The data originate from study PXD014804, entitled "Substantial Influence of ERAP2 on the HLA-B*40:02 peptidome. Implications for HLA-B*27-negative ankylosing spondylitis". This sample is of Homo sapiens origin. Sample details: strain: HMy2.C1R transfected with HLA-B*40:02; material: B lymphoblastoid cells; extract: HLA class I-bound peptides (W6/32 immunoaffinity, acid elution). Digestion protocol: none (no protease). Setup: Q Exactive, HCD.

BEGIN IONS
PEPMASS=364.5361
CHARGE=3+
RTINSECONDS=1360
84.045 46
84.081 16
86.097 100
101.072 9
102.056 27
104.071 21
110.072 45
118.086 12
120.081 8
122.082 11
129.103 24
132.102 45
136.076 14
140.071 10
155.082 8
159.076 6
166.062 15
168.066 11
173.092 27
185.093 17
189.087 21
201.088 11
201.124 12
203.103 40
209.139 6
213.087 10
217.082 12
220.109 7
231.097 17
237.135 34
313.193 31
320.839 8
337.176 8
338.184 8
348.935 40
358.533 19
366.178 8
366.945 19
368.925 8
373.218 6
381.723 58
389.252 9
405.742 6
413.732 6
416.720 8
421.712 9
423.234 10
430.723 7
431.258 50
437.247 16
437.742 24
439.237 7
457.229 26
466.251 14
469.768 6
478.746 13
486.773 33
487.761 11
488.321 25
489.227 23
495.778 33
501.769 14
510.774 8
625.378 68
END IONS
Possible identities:
1. TEVHHVRTL [99%]
PTMs: none
Molecular formula: C47H78N16O14
Error: -1.7 ppm
Share of listed intensity explained: 55%
Cleavages seen: 7 of 8
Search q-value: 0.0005
Protein match: Rho guanine nucleotide exchange factor 18 (ARHGEF18, Q6ZSZ5)
Residues: 458-466
Organism: Homo sapiens
Observed mass: 1090.586 Da
Stretches of unproven order: R7-T8
Peaks accounted for: imm. E-H2O 84.045 | imm. L/I 86.097 | imm. E 102.056 | imm. H 110.072 | y1 132.102 | a2 203.103 | int(VH-CO) 209.139 | b2-H2O 213.087 | b2 231.097 | int(VH) 237.135 | y5(2+) 313.193 | parent-H2O(3+) 358.533 | int(EVH) 366.178 | y6(2+) 381.723 | y3 389.252 | y7(2+) 431.258 | y8-H2O(2+) 486.773 | y4 488.321 | y8(2+) 495.778 | y5 625.378